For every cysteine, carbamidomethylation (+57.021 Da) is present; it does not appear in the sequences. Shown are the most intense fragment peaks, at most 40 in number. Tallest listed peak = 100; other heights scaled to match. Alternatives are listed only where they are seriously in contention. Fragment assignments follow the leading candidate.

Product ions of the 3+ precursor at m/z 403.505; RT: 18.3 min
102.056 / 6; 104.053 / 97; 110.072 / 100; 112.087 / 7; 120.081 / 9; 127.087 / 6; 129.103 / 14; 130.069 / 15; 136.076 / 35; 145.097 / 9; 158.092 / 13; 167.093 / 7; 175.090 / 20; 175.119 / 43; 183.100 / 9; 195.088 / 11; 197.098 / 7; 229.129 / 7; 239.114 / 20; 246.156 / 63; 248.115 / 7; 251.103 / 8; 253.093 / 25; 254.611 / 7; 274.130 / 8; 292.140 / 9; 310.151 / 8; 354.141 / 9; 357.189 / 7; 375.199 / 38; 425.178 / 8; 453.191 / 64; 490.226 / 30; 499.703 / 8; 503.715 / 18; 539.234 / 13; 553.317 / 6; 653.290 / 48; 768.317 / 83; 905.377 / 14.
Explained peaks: y1 +R 175.119, y2 +A 246.156, y3 +E 375.199, y4 +D 490.226, y5 +Y 653.290, y6 +D 768.317, y7 +H 905.377, y7++ 453.191, y8++ +T 503.715, y9++ +A 539.234, y1-NH3 158.092, y2-NH3 229.129, y3-H2O 357.189, a2 175.090, int TH 239.114, int HD 253.093, int ATH-H2O 292.140, int ATH 310.151, int THD 354.141, int ATHD 425.178, Imm-E 102.056, Imm-M 104.053, Imm-H 110.072, Imm-R-NH3 112.087, Imm-Y 136.076
Ranked matches:
* MATHDYDEAR (confidence 99%)
Mods: none
Elemental formula: C49H73N15O19S
Calculated mass: 1207.4928 Da
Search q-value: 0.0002
Neutral mass: 1207.493 Da

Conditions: Taxonomy: Macrostomum lignano. Proteolysis was carried out with trypsin. The instrument was Q Exactive, and the fragmentation method was HCD.